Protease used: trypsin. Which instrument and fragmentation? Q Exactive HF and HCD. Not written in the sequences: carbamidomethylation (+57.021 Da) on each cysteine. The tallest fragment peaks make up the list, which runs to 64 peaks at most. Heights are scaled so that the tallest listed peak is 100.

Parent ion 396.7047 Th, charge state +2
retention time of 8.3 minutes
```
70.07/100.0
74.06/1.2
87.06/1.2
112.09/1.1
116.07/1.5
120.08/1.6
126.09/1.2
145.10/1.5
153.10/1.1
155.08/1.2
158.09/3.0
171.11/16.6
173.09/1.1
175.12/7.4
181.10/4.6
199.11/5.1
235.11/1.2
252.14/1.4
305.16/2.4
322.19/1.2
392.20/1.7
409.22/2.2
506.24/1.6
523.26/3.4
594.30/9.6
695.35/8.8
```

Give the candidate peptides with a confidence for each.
{"PTANSFR": 0.99}

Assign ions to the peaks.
{"70.07": "imm(P)", "74.06": "imm(T)", "87.06": "imm(N)", "112.09": "imm(R-17)", "120.08": "imm(F)", "145.10": "int TA-28", "155.08": "int TA-18", "158.09": "y1-17", "171.11": "a2", "173.09": "int TA", "175.12": "y1", "181.10": "b2-18", "199.11": "b2", "235.11": "int SF", "252.14": "b3-18", "305.16": "y2-17", "322.19": "y2", "392.20": "y3-17", "409.22": "y3", "506.24": "y4-17", "523.26": "y4", "594.30": "y5", "695.35": "y6"}

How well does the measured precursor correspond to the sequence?
With a calculated m/z of 396.7036, the error comes to +2.8 ppm.

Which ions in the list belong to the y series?
y1, y2, y3, y4, y5 and y6.

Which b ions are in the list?
b2.

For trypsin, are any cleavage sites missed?
Zero missed sites.